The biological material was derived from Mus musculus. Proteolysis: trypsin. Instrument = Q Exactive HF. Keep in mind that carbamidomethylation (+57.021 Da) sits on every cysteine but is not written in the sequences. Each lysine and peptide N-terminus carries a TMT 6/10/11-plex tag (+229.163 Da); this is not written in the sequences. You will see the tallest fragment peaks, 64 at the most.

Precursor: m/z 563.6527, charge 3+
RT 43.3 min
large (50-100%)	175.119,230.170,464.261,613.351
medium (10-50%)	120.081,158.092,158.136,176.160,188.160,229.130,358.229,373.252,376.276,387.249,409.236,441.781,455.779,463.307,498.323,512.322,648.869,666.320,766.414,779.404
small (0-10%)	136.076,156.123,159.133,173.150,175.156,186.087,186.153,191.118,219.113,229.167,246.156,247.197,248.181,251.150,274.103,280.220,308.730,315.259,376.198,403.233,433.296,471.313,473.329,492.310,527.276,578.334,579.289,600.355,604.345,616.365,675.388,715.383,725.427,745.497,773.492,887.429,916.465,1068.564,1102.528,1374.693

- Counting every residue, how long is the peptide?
  A total of 11 residues.

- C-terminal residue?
  R, that is, arginine.

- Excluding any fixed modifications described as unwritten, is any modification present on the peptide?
  No, there is none to report.

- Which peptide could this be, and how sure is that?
  KGEHLSDAFAR (99%)

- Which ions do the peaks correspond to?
  120.08 [Imm-F]; 158.09 [y1-17]; 175.12 [y1]; 191.12 [internal AF-28]; 219.11 [internal AF]; 229.13 [y2-17]; 230.17 [whole tag]; 246.16 [y2]; 251.15 [internal HL]; 274.10 [internal SDA]; 376.20 [y3-17]; 387.25 [b3^2]; 455.78 [b4^2]; 464.26 [y4]; 512.32 [b5^2]; 579.29 [y5]; 604.35 [b7-18^2]; 613.35 [b7^2]; 648.87 [b8^2]; 666.32 [y6]; 745.50 [a3]; 773.49 [b3]; 779.40 [y7]; 916.47 [y8]; 1102.53 [y10]

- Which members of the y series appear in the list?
  y1, y2, y4, y5, y6, y7, y8 and y10.

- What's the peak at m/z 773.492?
  Ion b3 is the peak at m/z 773.492: the first 3 residues (KGE), charge 1+.

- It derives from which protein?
  Glutathione S-transferase theta-1 (Gstt1, Q64471), residues 37 to 47.